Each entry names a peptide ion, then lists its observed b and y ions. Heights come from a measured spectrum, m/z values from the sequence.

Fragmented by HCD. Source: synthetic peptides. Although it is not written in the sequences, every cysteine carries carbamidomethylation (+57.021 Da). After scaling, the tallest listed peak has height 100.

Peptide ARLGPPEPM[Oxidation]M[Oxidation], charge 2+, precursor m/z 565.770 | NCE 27
    410.141[100.0] = y3
    721.399[92.0] = b7
    166.053[18.0] = y1
    398.251[11.0] = b4
    965.487[9.0] = b9
    313.089[8.0] = y2
    733.290[6.0] = y6
    228.146[5.0] = b2
    341.230[4.0] = b3
    409.730[4.0] = b8++
    483.247[4.0] = b9++
    495.304[4.0] = b5
    592.357[3.0] = b6
    636.237[2.0] = y5
    790.311[2.0] = y7
    818.452[2.0] = b8
    903.395[2.0] = y8
    296.682[1.0] = b6++

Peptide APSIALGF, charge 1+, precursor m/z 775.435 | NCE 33
    369.213[100.0] = b4
    440.250[80.0] = b5
    256.129[57.0] = b3
    553.334[24.0] = b6
    223.108[16.0] = y2
    166.086[15.0] = y1
    169.097[15.0] = b2
    336.192[7.0] = y3
    610.356[6.0] = b7

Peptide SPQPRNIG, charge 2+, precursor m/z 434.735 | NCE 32
    556.320[100.0] = y5
    684.379[26.0] = y6
    391.219[10.0] = y7++
    185.092[9.0] = b2
    680.347[7.0] = b6
    781.432[4.0] = y7
    313.151[3.0] = b3
    459.267[3.0] = y4
    340.677[2.0] = b6++
    189.123[1.0] = y2

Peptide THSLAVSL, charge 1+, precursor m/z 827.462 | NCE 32
    239.114[100.0] = b2
    510.267[90.0] = b5
    326.146[65.0] = b3
    609.336[41.0] = b6
    439.230[30.0] = b4
    696.367[10.0] = b7
    219.134[5.0] = y2
    318.202[5.0] = y3